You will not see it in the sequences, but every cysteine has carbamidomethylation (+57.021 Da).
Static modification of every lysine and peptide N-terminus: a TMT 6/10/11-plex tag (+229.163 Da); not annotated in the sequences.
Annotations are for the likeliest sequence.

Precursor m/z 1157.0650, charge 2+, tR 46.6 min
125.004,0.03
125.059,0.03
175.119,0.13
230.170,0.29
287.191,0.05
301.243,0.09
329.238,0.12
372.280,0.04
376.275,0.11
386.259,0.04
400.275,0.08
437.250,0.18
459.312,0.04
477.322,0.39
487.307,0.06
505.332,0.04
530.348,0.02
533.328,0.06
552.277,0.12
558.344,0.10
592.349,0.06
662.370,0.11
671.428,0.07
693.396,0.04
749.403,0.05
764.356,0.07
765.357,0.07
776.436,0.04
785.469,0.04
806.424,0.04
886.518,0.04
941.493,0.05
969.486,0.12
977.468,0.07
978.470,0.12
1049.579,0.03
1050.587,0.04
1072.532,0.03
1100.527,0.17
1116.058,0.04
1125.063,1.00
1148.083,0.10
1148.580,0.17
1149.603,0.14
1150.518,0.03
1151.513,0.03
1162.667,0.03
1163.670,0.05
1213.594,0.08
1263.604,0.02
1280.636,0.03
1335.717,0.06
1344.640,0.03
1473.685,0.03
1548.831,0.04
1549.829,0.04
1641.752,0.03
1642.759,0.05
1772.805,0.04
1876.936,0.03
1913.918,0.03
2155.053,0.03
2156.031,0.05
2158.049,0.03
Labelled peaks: {"230.170": "tag ion", "301.243": "a1", "329.238": "b1", "376.275": "y1", "386.259": "b2", "459.312": "y2-H2O", "477.322": "y2", "505.332": "a3", "533.328": "b3", "592.349": "y3", "662.370": "b4", "693.396": "y4", "749.403": "b5", "776.436": "y5-CH4SO", "806.424": "b6", "941.493": "a7", "969.486": "b7", "1072.532": "a8", "1100.527": "b8", "1125.063": "p-CH4SO++", "1149.603": "y8-CH4SO", "1213.594": "y8", "1280.636": "y9-CH4SO", "1344.640": "b10", "1473.685": "b11", "1772.805": "b14-CH4SO"}
Putative IDs: {"VGFESGYMPFEM[Oxidation]TDTK": "confident"}
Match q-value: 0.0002

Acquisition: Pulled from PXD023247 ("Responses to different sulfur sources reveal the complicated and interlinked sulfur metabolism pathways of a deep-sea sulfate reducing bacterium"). The biological material was derived from Oceanidesulfovibrio marinus. Proteolytic enzyme: trypsin. Setup: Q Exactive Plus, HCD.